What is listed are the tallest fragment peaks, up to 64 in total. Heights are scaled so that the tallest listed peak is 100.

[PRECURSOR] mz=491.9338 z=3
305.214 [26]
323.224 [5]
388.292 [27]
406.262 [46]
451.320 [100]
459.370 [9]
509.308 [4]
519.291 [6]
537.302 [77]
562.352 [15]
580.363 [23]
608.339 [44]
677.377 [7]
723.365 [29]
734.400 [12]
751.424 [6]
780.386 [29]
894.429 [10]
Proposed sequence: [TMTpro]-TMADGNEK[TMTpro]
Confidence: 0.99
Modified residues: a TMTpro tag on the N-terminus and a TMTpro tag on K8 | Protein: 14-3-3 protein eta (YWHAH, Q04917) | Location: 70-77 | Protein's organism: Homo sapiens | Precursor neutral mass: 1472.780 Da
Identified fragments:
451.32 → y(1)
580.36 → y(2)
751.42 → y(4)
406.26 → b(1)
537.30 → b(2)
608.34 → b(3)
723.37 → b(4)
780.39 → b(5)
894.43 → b(6)
562.35 → y(2)-18
677.38 → y(3)-17
734.40 → y(4)-17
519.29 → b(2)-18
509.31 → a(2)
305.21 → tag ion

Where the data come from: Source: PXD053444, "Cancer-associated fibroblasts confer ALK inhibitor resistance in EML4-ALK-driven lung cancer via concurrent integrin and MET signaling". In terms of species, the sample is from Homo sapiens. Urea lysis, reduction/alkylation, Lys-C digestion, TMTpro 16-plex labelling, pooling, high-pH reversed-phase fractionation into 24 concatenated fractions; nanoLC C18 120-min gradient, Q Exactive HF-X, top-20 DDA. Sample details: run type: fraction series; extract: whole proteome (no phospho-enrichment); tmt channels: vehicle (DMSO) or ALK inhibitor (AL1), monoculture or coculture with fibroblasts, 4 replicates each; fraction: 11.